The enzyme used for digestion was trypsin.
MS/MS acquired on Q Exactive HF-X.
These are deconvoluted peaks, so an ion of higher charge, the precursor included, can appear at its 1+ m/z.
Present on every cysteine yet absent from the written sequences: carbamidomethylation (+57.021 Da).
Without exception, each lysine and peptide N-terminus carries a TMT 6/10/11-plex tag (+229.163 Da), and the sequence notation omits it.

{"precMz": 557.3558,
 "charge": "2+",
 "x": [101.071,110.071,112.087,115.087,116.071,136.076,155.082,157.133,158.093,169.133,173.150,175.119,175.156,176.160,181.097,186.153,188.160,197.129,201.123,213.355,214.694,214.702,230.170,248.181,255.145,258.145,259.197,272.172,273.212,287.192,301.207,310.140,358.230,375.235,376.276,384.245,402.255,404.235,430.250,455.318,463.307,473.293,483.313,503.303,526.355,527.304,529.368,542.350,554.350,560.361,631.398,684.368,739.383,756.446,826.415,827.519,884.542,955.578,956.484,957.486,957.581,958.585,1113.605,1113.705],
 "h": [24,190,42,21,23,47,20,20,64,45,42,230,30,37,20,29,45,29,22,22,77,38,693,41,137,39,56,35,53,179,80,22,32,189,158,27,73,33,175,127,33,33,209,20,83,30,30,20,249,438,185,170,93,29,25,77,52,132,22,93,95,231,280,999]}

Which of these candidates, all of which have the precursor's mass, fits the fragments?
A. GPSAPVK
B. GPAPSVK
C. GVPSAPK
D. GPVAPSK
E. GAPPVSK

Which one? D, GPVAPSK. Matched b and y ions stand at 4 for A, 4 for B, 5 for C, 9 for D and 5 for E.

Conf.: confident, 98%
Explained peaks: intact tag 230.170, a1 259.197, b1 287.192, y1 376.276, b2 384.245, a3 455.318, y2 463.307, b3 483.313, a4 526.355, y3-H2O 542.350, b4 554.350, y3 560.361, y4 631.398, y6 827.519, precursor 1113.705